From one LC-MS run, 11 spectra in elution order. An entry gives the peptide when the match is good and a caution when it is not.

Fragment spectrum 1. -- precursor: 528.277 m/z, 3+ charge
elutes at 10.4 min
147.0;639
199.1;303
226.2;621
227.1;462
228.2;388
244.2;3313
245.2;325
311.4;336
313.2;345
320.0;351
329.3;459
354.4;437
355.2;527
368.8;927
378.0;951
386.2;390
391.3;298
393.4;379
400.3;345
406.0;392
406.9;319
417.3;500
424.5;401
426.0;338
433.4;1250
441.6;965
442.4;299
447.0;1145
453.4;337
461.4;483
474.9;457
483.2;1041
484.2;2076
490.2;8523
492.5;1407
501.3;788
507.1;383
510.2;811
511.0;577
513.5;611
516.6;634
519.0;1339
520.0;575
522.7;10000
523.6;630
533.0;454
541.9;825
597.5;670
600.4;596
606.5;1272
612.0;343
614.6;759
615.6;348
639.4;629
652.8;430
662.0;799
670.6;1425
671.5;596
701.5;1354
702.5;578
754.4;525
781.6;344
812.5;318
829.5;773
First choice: N(deam)GRAKPEQTVEQPK (0.95)
Bond coverage: 10 of 13
Organism: Ruminiclostridium cellulolyticum
Matched peaks:
147.0 → y_1
244.2 → y_2
501.3 → y_4
600.4 → y_5
701.5 → y_6
829.5 → y_7
490.2 → y_13^3
329.3 → b_3
400.3 → b_4
754.4 → b_7
378.0 → b_7^2
492.5 → b_9^2
541.9 → b_10^2
606.5 → b_11^2
670.6 → b_12^2
355.2 → y_3-NH3
368.8 → b_7-H2O^2
483.2 → y_4-H2O or b_9-H2O^2
522.7 → precursor-H2O^3
702.5 → y_6 isotope

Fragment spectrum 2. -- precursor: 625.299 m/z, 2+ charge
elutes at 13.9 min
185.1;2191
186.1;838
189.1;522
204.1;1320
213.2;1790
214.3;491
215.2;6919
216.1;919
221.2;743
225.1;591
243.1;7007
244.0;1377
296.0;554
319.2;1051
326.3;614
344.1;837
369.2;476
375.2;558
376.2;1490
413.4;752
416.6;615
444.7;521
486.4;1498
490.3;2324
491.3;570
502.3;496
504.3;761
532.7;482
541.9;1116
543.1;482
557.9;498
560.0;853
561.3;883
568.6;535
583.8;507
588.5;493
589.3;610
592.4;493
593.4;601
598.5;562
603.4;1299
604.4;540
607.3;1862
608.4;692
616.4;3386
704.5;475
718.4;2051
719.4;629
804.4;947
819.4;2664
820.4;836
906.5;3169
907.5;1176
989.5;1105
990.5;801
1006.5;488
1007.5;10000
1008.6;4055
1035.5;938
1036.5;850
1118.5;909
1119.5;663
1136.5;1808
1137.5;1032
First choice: IETSTDLNGN(deam)GK (0.90); or IETSTDLN(deam)GNGK (0.05)
Bond coverage: 10 of 11
Organism: Ruminiclostridium cellulolyticum
Matched peaks, assuming the first:
204.1 → y_2
319.2 → y_3
376.2 → y_4
490.3 → y_5
603.4 → y_6
718.4 → y_7
819.4 → y_8
906.5 → y_9
1007.5 → y_10
1136.5 → y_11
243.1 → b_2
344.1 → b_3
989.5 → y_10-H2O
1118.5 → y_11-H2O
560.0 → y_11-H2O^2
225.1 → b_2-H2O
326.3 → b_3-H2O
215.2 → a_2
616.4 → precursor-H2O^2
491.3 → y_5 isotope
604.4 → y_6 isotope
719.4 → y_7 isotope
820.4 → y_8 isotope
907.5 → y_9 isotope
1008.6 → y_10 isotope
1137.5 → y_11 isotope

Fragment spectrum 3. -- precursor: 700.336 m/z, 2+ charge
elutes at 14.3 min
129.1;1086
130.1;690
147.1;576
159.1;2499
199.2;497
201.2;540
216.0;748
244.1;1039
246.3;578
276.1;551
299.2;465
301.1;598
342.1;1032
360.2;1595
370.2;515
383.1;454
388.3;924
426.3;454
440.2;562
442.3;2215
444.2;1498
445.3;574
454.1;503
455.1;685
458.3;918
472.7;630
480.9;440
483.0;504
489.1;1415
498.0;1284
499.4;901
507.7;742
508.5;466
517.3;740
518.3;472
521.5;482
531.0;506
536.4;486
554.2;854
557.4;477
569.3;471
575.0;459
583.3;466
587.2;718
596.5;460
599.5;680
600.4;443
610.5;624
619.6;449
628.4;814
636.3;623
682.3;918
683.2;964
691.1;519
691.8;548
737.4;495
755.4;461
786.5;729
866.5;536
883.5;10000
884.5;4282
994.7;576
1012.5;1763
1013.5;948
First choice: GSGWQ(deam)PGERPAEK (0.99)
Bond coverage: 8 of 12
Organism: Ruminiclostridium cellulolyticum
Matched peaks:
147.1 → y_1
276.1 → y_2
444.2 → y_4
600.4 → y_5
786.5 → y_7
883.5 → y_8
442.3 → y_8^2
1012.5 → y_9
628.4 → y_11^2
388.3 → b_4
517.3 → b_5
129.1 → y_1-H2O
426.3 → y_4-H2O
583.3 → y_5-NH3
866.5 → y_8-NH3
498.0 → y_9-H2O^2
370.2 → b_4-H2O
360.2 → a_4
159.1 → immonium W
445.3 → y_4 isotope
884.5 → y_8 isotope
1013.5 → y_9 isotope

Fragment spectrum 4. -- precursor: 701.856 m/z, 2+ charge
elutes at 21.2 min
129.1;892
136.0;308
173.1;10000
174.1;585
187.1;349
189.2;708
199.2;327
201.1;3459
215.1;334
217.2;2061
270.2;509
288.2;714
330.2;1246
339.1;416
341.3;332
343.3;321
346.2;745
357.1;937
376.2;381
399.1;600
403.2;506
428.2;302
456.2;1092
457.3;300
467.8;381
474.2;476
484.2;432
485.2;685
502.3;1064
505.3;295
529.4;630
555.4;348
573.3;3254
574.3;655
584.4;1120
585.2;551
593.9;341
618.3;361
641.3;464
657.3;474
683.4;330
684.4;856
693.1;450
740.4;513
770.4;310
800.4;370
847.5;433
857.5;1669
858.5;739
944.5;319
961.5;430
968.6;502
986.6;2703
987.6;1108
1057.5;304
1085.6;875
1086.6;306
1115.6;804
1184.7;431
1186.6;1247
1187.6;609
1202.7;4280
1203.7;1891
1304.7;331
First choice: TVSEEGVKPGSDVV (0.99)
Bond coverage: 7 of 13
Organism: Ruminiclostridium cellulolyticum
Cleavage: one end was not made by the enzyme
Matched peaks:
217.2 → y_2
573.3 → y_6
800.4 → y_8
857.5 → y_9
986.6 → y_10
1115.6 → y_11
1202.7 → y_12
201.1 → b_2
288.2 → b_3
1186.6 → b_12
199.2 → y_2-H2O
683.4 → y_7-H2O
968.6 → y_10-H2O
1184.7 → y_12-H2O
270.2 → b_3-H2O
173.1 → a_2
684.4 → y_7-NH3 or b_7-H2O
574.3 → y_6 isotope
858.5 → y_9 isotope
987.6 → y_10 isotope
1187.6 → b_12 isotope
1203.7 → y_12 isotope

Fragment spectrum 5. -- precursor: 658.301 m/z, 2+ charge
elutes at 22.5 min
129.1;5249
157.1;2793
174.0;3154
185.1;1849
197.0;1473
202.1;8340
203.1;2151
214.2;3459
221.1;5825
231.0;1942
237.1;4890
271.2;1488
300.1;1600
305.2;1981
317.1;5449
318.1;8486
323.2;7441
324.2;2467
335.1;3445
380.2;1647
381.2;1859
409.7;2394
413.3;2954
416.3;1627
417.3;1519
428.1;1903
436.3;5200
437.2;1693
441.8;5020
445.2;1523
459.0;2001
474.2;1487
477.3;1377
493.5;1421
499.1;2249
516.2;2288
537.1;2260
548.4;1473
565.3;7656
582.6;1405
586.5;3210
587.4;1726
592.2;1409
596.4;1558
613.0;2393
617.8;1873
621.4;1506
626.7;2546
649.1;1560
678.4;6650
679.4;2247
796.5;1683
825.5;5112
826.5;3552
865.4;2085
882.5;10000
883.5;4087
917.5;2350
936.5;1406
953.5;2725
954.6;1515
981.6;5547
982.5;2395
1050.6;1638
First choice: NAHIELM(ox)GVNSD (0.99)
Bond coverage: 8 of 11
Organism: Ruminiclostridium cellulolyticum
Cleavage: one end was not made by the enzyme
Matched peaks:
221.1 → y_2
335.1 → y_3
323.2 → b_3
436.3 → b_4
565.3 → b_5
678.4 → b_6
825.5 → b_7
882.5 → b_8
441.8 → b_8^2
981.6 → b_9
474.2 → y_5-NH3
305.2 → b_3-H2O
865.4 → b_8-NH3
953.5 → a_9
548.4 → b_10^2 or b_5-NH3
437.2 → b_4 isotope
679.4 → b_6 isotope
883.5 → b_8 isotope
982.5 → b_9 isotope

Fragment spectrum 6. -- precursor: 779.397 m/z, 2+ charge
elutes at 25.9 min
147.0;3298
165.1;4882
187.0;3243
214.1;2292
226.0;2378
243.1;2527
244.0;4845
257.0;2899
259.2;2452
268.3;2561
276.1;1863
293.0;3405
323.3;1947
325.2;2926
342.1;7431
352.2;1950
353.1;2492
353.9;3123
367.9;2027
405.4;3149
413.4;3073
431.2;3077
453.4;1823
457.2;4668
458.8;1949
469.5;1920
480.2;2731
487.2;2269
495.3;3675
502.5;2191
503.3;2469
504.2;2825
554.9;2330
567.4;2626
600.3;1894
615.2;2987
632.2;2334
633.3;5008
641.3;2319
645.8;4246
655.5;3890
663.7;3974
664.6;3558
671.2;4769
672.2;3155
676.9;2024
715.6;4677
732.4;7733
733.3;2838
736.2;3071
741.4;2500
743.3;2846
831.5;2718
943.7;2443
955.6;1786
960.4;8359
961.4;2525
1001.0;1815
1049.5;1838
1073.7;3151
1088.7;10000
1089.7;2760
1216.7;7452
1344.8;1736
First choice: VNQQQQ(deam)VVEEVTR (0.90); or VNQQQ(deam)QVVEEVTR (0.05)
Bond coverage: 9 of 12
Organism: Ruminiclostridium cellulolyticum
Matched peaks, assuming the first:
276.1 → y_2
504.2 → y_4
633.3 → y_5
732.4 → y_6
831.5 → y_7
960.4 → y_8
1088.7 → y_9
1216.7 → y_10
1344.8 → y_11
214.1 → b_2
342.1 → b_3
259.2 → y_2-NH3
487.2 → y_4-NH3
325.2 → b_3-NH3
453.4 → b_4-NH3
733.3 → y_6 isotope
961.4 → y_8 isotope
1089.7 → y_9 isotope

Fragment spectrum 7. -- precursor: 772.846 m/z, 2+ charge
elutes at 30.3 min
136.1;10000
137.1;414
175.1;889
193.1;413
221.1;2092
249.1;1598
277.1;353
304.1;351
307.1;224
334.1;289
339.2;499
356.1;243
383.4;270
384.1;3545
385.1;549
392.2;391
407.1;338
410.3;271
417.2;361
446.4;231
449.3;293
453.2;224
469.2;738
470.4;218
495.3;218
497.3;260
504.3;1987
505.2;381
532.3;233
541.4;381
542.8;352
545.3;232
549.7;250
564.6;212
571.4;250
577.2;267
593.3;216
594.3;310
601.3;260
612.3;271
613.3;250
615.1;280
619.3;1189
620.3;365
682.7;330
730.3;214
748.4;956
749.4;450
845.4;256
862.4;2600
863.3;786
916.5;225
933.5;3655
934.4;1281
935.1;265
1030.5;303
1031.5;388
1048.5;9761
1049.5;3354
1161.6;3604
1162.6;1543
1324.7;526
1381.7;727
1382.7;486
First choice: YGYIDANEN(deam)SLER (0.98)
Bond coverage: 12 of 12
Organism: Ruminiclostridium cellulolyticum
Matched peaks:
175.1 → y_1
304.1 → y_2
417.2 → y_3
504.3 → y_4
619.3 → y_5
748.4 → y_6
862.4 → y_7
933.5 → y_8
1048.5 → y_9
1161.6 → y_10
1324.7 → y_11
1381.7 → y_12
221.1 → b_2
384.1 → b_3
497.3 → b_4
612.3 → b_5
601.3 → y_5-H2O
730.3 → y_6-H2O
845.4 → y_7-NH3
916.5 → y_8-NH3
1030.5 → y_9-H2O
1031.5 → y_9-NH3
594.3 → b_5-H2O
193.1 → a_2
356.1 → a_3
469.2 → a_4
385.1 → b_3 isotope
505.2 → y_4 isotope
620.3 → y_5 isotope
749.4 → y_6 isotope
863.3 → y_7 isotope
934.4 → y_8 isotope
1049.5 → y_9 isotope
1162.6 → y_10 isotope
1382.7 → y_12 isotope

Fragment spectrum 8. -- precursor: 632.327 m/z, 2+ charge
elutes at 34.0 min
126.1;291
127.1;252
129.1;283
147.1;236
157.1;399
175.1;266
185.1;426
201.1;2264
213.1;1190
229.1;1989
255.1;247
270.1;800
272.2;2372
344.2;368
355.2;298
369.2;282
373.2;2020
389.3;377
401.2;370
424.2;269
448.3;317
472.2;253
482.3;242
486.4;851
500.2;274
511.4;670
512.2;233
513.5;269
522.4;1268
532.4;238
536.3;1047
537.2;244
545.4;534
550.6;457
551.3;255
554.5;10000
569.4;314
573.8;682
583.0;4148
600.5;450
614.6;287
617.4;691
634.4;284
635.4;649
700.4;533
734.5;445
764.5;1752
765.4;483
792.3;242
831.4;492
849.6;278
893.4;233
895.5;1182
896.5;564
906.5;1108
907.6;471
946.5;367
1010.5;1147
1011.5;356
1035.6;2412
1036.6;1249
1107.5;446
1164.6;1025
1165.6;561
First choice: VQ(deam)EGDVVFLEK (0.99)
Bond coverage: 9 of 10
Organism: Ruminiclostridium cellulolyticum
Matched peaks:
147.1 → y_1
389.3 → y_3
536.3 → y_4
635.4 → y_5
734.5 → y_6
849.6 → y_7
906.5 → y_8
1035.6 → y_9
1164.6 → y_10
583.0 → y_10^2
229.1 → b_2
129.1 → y_1-H2O
617.4 → y_5-H2O
831.4 → y_7-H2O
201.1 → a_2
700.4 → a_7
537.2 → y_4 isotope
907.6 → y_8 isotope
1036.6 → y_9 isotope
1165.6 → y_10 isotope

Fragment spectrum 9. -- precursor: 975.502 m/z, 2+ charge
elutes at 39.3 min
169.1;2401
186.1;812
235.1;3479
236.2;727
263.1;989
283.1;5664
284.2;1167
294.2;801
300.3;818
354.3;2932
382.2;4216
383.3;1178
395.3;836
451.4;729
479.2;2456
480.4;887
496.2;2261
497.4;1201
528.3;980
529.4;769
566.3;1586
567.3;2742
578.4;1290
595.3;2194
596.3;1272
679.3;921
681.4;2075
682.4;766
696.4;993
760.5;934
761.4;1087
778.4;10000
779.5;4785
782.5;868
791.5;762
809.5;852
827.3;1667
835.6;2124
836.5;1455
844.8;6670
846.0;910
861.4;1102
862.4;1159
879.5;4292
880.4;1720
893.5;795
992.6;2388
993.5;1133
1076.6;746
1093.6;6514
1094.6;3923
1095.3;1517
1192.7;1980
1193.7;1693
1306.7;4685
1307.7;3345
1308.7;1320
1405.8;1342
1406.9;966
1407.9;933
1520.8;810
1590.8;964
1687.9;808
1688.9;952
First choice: YVPANVNVTLTPN(deam)GNTFK (0.75); or YVPANVNVTLTPNGN(deam)TFK (0.20)
Organism: Ruminiclostridium cellulolyticum
Matched peaks, assuming the first:
294.2 → y_2
395.3 → y_3
566.3 → y_5
681.4 → y_6
778.4 → y_7
879.5 → y_8
992.6 → y_9
1093.6 → y_10
1192.7 → y_11
1306.7 → y_12
1405.8 → y_13
1590.8 → y_15
1687.9 → y_16
844.8 → y_16^2
263.1 → b_2
761.4 → y_7-NH3
862.4 → y_8-NH3
1076.6 → y_10-NH3
835.6 → y_16-H2O^2
528.3 → b_5-NH3
235.1 → a_2
760.5 → y_14^2 or y_7-H2O
682.4 → y_6 isotope
779.5 → y_7 isotope
880.4 → y_8 isotope
993.5 → y_9 isotope
1094.6 → y_10 isotope
1193.7 → y_11 isotope
1307.7 → y_12 isotope
1406.9 → y_13 isotope
1688.9 → y_16 isotope

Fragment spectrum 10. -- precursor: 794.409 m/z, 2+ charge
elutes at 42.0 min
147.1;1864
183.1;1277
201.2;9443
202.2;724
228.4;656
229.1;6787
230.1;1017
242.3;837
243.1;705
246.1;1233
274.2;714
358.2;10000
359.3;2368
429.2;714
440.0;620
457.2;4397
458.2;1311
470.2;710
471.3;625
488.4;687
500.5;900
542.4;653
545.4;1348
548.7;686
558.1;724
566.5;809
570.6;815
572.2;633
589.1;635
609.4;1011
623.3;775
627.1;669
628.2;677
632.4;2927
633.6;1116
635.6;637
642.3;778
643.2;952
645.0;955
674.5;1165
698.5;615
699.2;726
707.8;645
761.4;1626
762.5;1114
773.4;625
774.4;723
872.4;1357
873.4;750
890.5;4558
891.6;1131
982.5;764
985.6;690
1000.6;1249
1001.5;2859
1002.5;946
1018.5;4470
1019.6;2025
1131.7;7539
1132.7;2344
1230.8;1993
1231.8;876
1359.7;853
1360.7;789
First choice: DIEVLQEQ(deam)SGELVK (0.99)
Bond coverage: 12 of 13
Organism: Ruminiclostridium cellulolyticum
Matched peaks:
147.1 → y_1
246.1 → y_2
359.3 → y_3
488.4 → y_4
545.4 → y_5
632.4 → y_6
761.4 → y_7
890.5 → y_8
1018.5 → y_9
1131.7 → y_10
566.5 → y_10^2
1230.8 → y_11
1359.7 → y_12
229.1 → b_2
358.2 → b_3
457.2 → b_4
698.5 → b_6
470.2 → y_4-H2O
872.4 → y_8-H2O
1000.6 → y_9-H2O
1001.5 → y_9-NH3
201.2 → a_2
429.2 → a_4
542.4 → a_5
458.2 → b_4 isotope
633.6 → y_6 isotope
891.6 → y_8 isotope
1002.5 → y_9-NH3 isotope
1019.6 → y_9 isotope
1132.7 → y_10 isotope
1231.8 → y_11 isotope
1360.7 → y_12 isotope

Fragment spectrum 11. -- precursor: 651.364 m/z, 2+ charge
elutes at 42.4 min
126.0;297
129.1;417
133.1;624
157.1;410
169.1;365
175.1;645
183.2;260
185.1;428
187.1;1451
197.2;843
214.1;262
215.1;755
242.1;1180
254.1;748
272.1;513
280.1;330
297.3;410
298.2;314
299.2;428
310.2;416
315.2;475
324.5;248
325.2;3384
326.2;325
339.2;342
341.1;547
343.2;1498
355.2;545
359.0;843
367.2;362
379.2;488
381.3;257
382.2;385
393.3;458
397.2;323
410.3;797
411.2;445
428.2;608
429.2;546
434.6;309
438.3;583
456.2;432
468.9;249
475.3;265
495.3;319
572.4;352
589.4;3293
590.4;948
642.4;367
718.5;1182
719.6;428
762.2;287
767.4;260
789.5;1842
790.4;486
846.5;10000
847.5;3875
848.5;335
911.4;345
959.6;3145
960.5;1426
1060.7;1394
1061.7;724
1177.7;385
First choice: AGLTIGAEPLGFR (0.99)
Bond coverage: 9 of 12
Organism: Ruminiclostridium cellulolyticum
Cleavage: one end was not made by the enzyme
Matched peaks:
175.1 → y_1
379.2 → y_3
589.4 → y_5
718.5 → y_6
789.5 → y_7
846.5 → y_8
959.6 → y_9
1060.7 → y_10
129.1 → b_2
242.1 → b_3
343.2 → b_4
456.2 → b_5
157.1 → y_1-H2O
475.3 → y_4-NH3
572.4 → y_5-NH3
325.2 → b_4-H2O
438.3 → b_5-H2O
495.3 → b_6-H2O
214.1 → a_3
315.2 → a_4
428.2 → a_5
642.4 → precursor-H2O^2
590.4 → y_5 isotope
719.6 → y_6 isotope
790.4 → y_7 isotope
847.5 → y_8 isotope
960.5 → y_9 isotope
1061.7 → y_10 isotope

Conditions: Recorded for this sample: organism: Ruminiclostridium cellulolyticum + Desulfovibrio vulgaris + Methanospirillum hungatei + Methanosaeta concilii; strain: H10 + Hildenborough + JF-1 + GP6; material: cells (quad-culture cell pellet); medium: modified VM medium with 10 g/L cellulose. Peptides were produced with trypsin as the protease. Which instrument and fragmentation? LTQ Orbitrap Elite and HCD. Low-resolution MS/MS; allow 0.5 m/z on fragment masses.